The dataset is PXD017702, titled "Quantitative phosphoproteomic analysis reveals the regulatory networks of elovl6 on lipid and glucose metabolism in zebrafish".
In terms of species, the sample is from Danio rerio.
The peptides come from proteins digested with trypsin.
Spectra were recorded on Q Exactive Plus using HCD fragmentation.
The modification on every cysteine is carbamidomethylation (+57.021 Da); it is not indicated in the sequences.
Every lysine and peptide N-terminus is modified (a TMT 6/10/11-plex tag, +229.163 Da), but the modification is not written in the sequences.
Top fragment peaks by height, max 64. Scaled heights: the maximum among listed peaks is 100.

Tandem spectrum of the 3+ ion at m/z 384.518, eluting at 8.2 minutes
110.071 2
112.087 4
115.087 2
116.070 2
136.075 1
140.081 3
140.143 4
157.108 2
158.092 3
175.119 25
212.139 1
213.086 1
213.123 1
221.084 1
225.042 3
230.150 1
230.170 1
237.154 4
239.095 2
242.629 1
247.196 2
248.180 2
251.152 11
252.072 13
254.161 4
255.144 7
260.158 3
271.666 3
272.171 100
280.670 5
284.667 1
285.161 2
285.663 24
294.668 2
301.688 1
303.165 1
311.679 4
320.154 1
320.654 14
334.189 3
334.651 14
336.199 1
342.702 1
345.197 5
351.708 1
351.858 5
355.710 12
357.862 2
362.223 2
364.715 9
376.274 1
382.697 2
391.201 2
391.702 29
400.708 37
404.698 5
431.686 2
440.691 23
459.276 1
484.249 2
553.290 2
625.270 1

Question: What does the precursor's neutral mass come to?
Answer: The m/z less the proton mass (1.00728), all multiplied by 3, is 1150.532 Da.

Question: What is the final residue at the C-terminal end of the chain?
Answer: It is arginine (R).

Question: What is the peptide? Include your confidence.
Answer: DRS(+79.97)PDPR
Match confidence: 99%

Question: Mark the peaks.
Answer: {"y1": 175.119, "y2": 272.171, "y4": 484.249, "y4²⁺": 242.629, "b1": 345.197, "b2²⁺": 251.152, "b3²⁺": 334.651, "b5²⁺": 440.691, "y1-H2O": 157.108, "y1-NH3": 158.092, "y2-H2O": 254.161, "y2-NH3": 255.144, "b3-H3PO4²⁺": 285.663, "b4-H3PO4²⁺": 334.189, "b5-H3PO4²⁺": 391.702, "b5-H2O²⁺": 431.686, "precursor-H3PO4³⁺": 351.858, "int(PD)": 213.086, "imm. R-NH3": 112.087, "whole tag": 230.170}

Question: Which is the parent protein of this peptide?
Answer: Tight junction protein ZO-2a isoform X1 (tjp2a, A0A8M3B637), residues 289 to 295.

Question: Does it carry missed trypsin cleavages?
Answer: Missed after R2; count 1.

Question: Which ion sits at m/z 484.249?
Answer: The m/z 484.249 peak is y4, meaning the last 4 residues (PDPR), charge 1+.

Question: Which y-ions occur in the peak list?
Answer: y1, y2 and y4.